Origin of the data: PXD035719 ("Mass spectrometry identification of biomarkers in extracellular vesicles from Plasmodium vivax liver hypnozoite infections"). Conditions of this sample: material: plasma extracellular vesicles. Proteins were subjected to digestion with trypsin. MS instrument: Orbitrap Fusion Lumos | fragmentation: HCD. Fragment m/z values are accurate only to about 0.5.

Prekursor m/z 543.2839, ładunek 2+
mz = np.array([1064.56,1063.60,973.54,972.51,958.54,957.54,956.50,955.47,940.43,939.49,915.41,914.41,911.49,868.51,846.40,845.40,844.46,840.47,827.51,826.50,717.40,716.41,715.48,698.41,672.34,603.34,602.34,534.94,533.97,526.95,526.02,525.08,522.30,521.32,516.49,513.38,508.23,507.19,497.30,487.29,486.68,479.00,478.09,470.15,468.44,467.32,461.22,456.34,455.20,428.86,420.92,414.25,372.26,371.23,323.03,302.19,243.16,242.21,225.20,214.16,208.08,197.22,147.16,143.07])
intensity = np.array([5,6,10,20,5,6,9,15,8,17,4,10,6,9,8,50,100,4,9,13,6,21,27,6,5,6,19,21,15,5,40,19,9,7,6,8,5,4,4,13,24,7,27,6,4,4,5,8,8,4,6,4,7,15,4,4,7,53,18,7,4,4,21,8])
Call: unidentified
Neutral mass: 1084.553 Da